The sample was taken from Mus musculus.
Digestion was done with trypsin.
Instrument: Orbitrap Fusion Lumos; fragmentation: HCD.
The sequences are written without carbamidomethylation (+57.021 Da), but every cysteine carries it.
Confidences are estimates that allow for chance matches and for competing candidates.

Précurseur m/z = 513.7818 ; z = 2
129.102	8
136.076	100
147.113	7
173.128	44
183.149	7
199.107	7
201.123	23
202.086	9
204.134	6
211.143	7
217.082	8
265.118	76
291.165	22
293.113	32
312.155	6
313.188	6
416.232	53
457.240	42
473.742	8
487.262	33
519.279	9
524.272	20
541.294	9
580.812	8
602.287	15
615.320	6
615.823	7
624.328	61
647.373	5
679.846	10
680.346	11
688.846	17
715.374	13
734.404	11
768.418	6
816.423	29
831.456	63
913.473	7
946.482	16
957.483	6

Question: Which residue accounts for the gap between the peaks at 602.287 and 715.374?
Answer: Spacing 113.087 -> leucine or isoleucine (L/I), residue mass 113.084.

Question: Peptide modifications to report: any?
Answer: The answer is no.

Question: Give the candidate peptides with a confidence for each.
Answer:
* LPTIDPNTR (confidence 99%)

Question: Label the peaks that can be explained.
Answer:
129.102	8 ?
136.076	100 ?
147.113	7 ?
173.128	44 ?
183.149	7 a2
199.107	7 ?
201.123	23 ?
202.086	9 ?
204.134	6 ?
211.143	7 b2
217.082	8 ?
265.118	76 ?
291.165	22 ?
293.113	32 ?
312.155	6 ?
313.188	6 ?
416.232	53 ?
457.240	42 y8 2+
473.742	8 ?
487.262	33 y4
519.279	9 ?
524.272	20 ?
541.294	9 ?
580.812	8 ?
602.287	15 y5
615.320	6 ?
615.823	7 ?
624.328	61 ?
647.373	5 ?
679.846	10 ?
680.346	11 ?
688.846	17 ?
715.374	13 y6
734.404	11 ?
768.418	6 ?
816.423	29 y7
831.456	63 ?
913.473	7 y8
946.482	16 ?
957.483	6 ?
Another precursor seems to contribute: YESLTDPSKLDSGK, charge 3, m/z 513.92; its peaks: 147.113 is y1, 204.134 is y2, 291.165 is y3, 293.113 is b2, 519.279 is y5, 647.373 is y6, 734.404 is y7, 831.456 is y8, 946.482 is y9